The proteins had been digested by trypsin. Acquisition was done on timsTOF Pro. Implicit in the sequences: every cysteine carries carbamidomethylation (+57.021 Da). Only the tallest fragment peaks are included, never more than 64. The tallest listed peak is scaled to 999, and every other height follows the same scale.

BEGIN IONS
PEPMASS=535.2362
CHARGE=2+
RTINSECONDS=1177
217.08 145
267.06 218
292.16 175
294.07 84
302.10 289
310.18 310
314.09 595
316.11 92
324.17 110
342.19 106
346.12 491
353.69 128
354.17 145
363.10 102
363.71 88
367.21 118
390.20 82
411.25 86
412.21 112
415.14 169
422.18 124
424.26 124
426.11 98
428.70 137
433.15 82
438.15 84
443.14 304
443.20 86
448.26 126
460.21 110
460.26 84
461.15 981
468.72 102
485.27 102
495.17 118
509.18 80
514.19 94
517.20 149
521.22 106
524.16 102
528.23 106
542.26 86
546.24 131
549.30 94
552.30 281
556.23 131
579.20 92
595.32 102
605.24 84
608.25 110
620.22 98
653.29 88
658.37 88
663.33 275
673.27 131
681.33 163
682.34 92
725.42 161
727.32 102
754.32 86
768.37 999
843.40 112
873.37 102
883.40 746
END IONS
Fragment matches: y2 310.18, y4 552.30, y6 768.37, y7 883.40, b3 302.10, y2-H2O 292.16, y5-H2O 663.33, y8-H2O²⁺ 468.72, int. SEE 346.12, int. DSEE 461.15
Peptide candidates:
#1 DADSEEIYK: 95%
Modifications: none | Formula: C45H68N10O20 | Calculated monoisotopic mass: 1068.4611 Da | Precursor error: -3.1 ppm | Intensity explained: 41% | Measured neutral mass: 1068.458 Da | Order not fixed by the main ion series: D1-A2, S4-E5, E6-I7, Y8-K9